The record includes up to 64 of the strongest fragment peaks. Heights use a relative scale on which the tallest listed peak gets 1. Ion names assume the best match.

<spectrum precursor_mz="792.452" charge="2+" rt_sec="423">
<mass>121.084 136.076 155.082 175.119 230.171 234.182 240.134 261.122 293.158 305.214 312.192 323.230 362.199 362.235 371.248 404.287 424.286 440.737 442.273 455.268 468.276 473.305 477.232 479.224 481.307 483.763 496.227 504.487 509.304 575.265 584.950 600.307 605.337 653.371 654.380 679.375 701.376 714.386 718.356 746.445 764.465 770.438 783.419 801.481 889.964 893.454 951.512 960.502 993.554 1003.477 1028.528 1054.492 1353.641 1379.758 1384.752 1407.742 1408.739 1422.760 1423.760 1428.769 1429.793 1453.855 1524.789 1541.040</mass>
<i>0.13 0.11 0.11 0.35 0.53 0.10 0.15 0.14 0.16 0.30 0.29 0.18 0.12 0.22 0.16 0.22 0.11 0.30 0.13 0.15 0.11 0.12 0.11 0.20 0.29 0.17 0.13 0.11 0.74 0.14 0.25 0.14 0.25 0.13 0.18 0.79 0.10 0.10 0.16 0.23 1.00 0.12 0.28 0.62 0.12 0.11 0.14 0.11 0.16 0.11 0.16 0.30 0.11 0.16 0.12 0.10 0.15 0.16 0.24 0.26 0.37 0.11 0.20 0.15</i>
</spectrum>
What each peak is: 175.119 (y1) | 801.481 (y7) | 654.380 (b3) | 783.419 (b4) | 993.554 (b6) | 473.305 (b2-H2O) | 136.076 (imm(Y)) | 305.214 (intact tag)
Possible sequences: {"(+304.21)-VSYEPITTTLR": "probable, 90%"}
Formula: C65[13C]7H119N15[15N]2O22; Calculated monoisotopic mass: 1582.8891 Da; Share of listed intensity explained: 15%; Cleavages seen: 4 of 10; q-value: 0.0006; Taxon: Homo sapiens; Residues the ladder does not order: V1-Y3, P5-I6, T7-L10

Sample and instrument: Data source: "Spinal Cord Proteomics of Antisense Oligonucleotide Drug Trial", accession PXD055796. Biological source: Homo sapiens. Experimental condition: run type: fraction series; material: spinal cord tissue; extract: high-pH reversed-phase peptide fraction; fraction: 86. The proteins underwent trypsin digestion. The measurements used Orbitrap Astral as the mass spectrometer and HCD for fragmentation.